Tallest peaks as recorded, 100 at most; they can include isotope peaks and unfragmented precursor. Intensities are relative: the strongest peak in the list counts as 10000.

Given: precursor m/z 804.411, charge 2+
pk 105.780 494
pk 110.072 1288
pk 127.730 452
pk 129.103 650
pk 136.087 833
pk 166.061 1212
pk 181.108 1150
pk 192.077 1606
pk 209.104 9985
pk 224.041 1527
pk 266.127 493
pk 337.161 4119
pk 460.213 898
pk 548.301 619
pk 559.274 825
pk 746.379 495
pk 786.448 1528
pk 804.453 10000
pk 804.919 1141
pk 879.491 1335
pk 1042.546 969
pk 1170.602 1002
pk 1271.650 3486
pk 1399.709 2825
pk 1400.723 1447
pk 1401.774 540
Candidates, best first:
1) AHQTQYAFIGMGRK 99%
Modified residues: none
Elemental formula: C71H110N22O19S
Calculated mass: 1606.8038 Da
Matched intensity: 58%
Cleavages seen: 7 of 13
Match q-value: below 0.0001
Taxon: Bacillus subtilis
Precursor neutral mass: 1606.807 Da
Fragment assignments:
Imm-H	110.072
y1-H2O	129.103
a2	181.108
b2	209.104
b3	337.161
y5	548.301
b10²⁺	559.274
y8	879.491
y9	1042.546
y10	1170.602
y11	1271.650
y12	1399.709
y12+i	1400.723

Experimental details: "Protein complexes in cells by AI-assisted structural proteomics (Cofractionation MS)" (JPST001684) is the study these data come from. The sample was taken from Bacillus subtilis subsp. subtilis str. 168. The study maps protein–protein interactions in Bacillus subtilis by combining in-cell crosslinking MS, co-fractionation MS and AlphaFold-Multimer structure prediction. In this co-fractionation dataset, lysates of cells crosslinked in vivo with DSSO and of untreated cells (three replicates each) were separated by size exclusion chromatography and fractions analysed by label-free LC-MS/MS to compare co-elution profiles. Conditions of this sample: strain: 168. Digestion protease: trypsin. The spectra were recorded on Q Exactive.